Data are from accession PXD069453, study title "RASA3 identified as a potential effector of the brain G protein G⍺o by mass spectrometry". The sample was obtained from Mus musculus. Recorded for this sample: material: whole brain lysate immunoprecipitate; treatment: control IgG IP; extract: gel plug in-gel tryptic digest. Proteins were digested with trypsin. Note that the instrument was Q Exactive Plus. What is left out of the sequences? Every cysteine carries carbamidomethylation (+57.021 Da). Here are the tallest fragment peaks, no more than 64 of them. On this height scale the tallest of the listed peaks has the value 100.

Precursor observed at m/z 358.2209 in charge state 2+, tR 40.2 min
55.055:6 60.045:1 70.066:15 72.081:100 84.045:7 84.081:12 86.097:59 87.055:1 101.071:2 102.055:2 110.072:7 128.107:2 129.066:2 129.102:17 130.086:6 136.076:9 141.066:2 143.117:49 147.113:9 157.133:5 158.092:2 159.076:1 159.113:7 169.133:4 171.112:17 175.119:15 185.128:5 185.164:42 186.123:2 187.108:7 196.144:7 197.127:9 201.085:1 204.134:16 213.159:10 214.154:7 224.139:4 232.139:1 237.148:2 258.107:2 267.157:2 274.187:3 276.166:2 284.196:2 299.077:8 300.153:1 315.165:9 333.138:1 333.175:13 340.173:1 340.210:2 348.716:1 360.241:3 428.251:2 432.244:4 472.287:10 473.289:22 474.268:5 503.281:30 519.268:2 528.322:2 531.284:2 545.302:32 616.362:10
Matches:
1) VLAVEGK - 99%
Modifications: none
Chemical formula: C32H58N8O10
Calculated monoisotopic mass: 714.4276 Da
Precursor mass error: -0.5 ppm
Matched intensity: 68%
From protein: Spectrin beta chain, erythrocytic (Sptb, P15508)
Species: Mus musculus
Precursor neutral mass: 714.427 Da
Order not fixed by the main ion series: none
What each peak is:
147.113  y1 +K
204.134  y2 +G
333.175  y3 +E
432.244  y4 +V
503.281  y5 +A
616.362  y6 +L
213.159  b2 +VL
284.196  b3 +A
129.102  y1-H2O
130.086  y1-NH3
186.123  y2-H2O
187.108  y2-NH3
315.165  y3-H2O
185.164  a2
143.117  internal AV-CO
157.133  internal LA-CO
171.112  internal AV
185.128  internal LA
300.153  internal AVE
72.081  imm(V)
84.045  imm(E-H2O)
84.081  imm(K-NH3)
86.097  imm(L/I)
102.055  imm(E)